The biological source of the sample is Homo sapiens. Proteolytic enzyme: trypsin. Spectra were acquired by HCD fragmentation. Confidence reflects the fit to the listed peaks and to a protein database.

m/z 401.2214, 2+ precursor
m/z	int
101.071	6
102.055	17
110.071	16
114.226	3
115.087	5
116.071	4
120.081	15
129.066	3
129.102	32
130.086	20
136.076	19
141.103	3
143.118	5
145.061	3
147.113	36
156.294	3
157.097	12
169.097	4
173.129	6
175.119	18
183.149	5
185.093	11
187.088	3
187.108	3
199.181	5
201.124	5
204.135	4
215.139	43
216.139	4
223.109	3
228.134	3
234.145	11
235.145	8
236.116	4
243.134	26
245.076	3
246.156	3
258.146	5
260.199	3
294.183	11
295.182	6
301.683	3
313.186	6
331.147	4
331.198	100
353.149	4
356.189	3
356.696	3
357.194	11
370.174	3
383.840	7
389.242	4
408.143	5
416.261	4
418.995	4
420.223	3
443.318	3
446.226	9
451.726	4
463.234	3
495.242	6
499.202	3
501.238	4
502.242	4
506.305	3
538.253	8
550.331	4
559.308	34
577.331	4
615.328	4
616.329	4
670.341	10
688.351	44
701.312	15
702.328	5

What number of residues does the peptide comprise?
Length: 7 residues.

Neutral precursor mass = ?
The m/z less the proton mass (1.00728), all multiplied by 2, is 800.428 Da.

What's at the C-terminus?
Lysine [K].

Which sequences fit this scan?
IELDPSK - 99%

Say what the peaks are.
331.198: y3
688.351: y6
215.139: a2
147.113: y1
559.308: y5
129.102: y1-H2O
243.134: b2
130.086: y1-NH3
102.055: imm(E)
157.097: int PS-CO
234.145: y2
185.093: int PS
670.341: y6-H2O
446.226: y4
313.186: y3-H2O

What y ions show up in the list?
y1, y2, y3, y4, y5 and y6.